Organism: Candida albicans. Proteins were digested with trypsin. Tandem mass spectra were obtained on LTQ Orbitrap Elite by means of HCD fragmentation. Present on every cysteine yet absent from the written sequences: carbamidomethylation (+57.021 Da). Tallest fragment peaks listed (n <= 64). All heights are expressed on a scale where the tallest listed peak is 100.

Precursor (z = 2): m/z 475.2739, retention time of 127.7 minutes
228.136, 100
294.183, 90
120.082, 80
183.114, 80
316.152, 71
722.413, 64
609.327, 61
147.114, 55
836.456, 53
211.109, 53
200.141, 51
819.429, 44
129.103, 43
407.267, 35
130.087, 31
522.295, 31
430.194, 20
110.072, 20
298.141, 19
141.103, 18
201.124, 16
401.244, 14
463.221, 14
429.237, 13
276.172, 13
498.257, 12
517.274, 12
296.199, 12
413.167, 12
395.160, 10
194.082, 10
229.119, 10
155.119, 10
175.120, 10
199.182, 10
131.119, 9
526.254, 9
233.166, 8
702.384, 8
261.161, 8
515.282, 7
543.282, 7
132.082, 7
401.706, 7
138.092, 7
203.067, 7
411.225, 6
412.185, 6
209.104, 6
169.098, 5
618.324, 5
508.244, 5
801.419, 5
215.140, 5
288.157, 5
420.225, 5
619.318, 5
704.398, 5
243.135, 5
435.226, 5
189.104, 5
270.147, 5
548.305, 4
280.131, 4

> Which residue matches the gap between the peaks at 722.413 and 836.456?
They sit 114.043 apart, and that matches asparagine (N) (residue mass 114.043).

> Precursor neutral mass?
The calculation (m/z − 1.00728) × 2 returns 948.533 Da.

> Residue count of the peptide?
The peptide is 8 residues long.

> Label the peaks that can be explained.
147.114  y1 +K
294.183  y2 +F
407.267  y3 +L
522.295  y4 +D
609.327  y5 +S
722.413  y6 +L
836.456  y7 +N
228.136  b2 +LN
543.282  b5 +LSD
129.103  y1-H2O
130.087  y1-NH3
276.172  y2-H2O
704.398  y6-H2O
819.429  y7-NH3
211.109  b2-NH3
411.225  b4-NH3
526.254  b5-NH3
200.141  a2
515.282  a5
183.114  int(LS-H2O)
201.124  int(LS)
203.067  int(SD)
229.119  int(DL)
233.166  int(LF-CO)
261.161  int(LF)
298.141  int(LSD-H2O)
316.152  int(LSD)
429.237  int(LSDL)
430.194  int(NLSD)
463.221  int(SDLF)
120.082  imm(F)

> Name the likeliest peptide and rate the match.
LNLSDLFK
Probability correct: 0.99

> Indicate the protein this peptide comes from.
Uncharacterized protein (CAALFM_C104600CA, A0A1D8PDC7), residues 35 to 42.